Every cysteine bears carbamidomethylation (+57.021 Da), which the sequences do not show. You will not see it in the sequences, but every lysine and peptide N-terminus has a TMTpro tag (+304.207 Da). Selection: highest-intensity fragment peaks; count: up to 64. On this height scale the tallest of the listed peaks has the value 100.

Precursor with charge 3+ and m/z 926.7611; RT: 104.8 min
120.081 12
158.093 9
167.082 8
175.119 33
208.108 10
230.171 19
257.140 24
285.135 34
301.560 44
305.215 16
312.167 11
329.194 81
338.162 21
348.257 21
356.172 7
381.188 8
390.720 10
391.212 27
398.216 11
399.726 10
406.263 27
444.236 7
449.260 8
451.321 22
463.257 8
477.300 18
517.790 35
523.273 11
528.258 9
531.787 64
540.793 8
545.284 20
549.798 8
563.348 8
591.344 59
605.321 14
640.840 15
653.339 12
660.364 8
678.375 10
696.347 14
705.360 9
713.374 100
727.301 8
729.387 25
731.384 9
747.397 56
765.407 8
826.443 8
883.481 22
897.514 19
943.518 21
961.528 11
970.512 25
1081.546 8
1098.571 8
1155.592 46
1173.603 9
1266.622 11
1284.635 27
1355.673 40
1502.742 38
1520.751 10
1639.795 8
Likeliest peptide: TANSS(+79.97)PVHFAEGQSGLPAFS(+79.97)PGR (98%)
Monoisotopic mass: 2777.2536 Da
Error: +2.8 ppm
Explained intensity: 59%
Bond coverage: 6 of 22
Protein's organism: Mus musculus
Observed mass: 2777.261 Da
Ions assigned: y1 (175.119), y3 (329.194), b1 (406.263), b2 (477.300), b3 (591.344), b4 (678.375), y1-NH3 (158.093), y3-NH3 (312.167), y4-H3PO4 (398.216), y5-H3PO4 (545.284), y7-H3PO4 (713.374), y9-H3PO4 (883.481), y10-H3PO4 (970.512), y11-H3PO4 (1098.571), y12-H3PO4 (1155.592), y13-H3PO4 (1284.635), y14-H3PO4 (1355.673), y15-H3PO4 (1502.742), y16-H3PO4 (1639.795), b4-H2O (660.364), b5-H3PO4 (747.397), b7-H3PO4 (943.518), b8-H3PO4^2+ (540.793), a3 (563.348), internal HF-CO (257.140), internal HF (285.135), internal HFA (356.172), F immonium (120.081), cleaved tag (305.215)

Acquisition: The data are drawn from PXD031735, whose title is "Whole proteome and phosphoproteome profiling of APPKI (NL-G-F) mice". The sample material stems from Mus musculus. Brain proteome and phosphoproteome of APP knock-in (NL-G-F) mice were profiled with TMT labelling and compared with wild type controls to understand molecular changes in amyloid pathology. The sample: material: brain. Proteolysis was carried out with trypsin. Mass spectrometer Q Exactive HF, fragmentation HCD.